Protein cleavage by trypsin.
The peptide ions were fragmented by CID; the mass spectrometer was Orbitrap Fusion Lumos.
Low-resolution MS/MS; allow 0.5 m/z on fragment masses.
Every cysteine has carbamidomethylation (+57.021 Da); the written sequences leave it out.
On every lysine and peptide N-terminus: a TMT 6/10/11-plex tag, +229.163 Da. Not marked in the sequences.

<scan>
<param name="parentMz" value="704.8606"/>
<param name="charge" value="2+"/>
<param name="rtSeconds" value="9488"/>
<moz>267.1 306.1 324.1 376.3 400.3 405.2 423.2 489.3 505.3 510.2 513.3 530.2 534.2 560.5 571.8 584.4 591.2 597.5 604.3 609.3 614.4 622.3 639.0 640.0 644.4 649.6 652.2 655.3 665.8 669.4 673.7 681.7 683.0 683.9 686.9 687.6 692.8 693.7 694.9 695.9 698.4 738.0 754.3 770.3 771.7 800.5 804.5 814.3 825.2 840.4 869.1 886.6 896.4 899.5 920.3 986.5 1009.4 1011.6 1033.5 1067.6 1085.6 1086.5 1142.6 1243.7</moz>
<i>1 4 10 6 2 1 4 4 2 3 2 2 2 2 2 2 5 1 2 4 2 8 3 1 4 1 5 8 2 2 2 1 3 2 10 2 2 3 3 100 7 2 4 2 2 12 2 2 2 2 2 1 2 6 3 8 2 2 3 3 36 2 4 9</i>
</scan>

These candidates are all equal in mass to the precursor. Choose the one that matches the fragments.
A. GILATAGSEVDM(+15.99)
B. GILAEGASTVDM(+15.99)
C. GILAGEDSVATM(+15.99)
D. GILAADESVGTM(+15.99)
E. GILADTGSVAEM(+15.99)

Answer: D (GILAADESVGTM(+15.99)). Matched b and y ion counts: 7 for A, 10 for B, 11 for C, 19 for D and 9 for E.

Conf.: 0.99
Ions assigned: 695.9 -> prec-H2O^2+, 1085.6 -> b9, 324.1 -> y3, 1243.7 -> b11, 986.5 -> b8, 899.5 -> b7, 306.1 -> y3-H2O, 1142.6 -> b10, 754.3 -> y7, 423.2 -> y4, 510.2 -> y5, 1067.6 -> b9-H2O, 770.3 -> b6, 896.4 -> y9, 1086.5 -> b9 iso1, 267.1 -> y2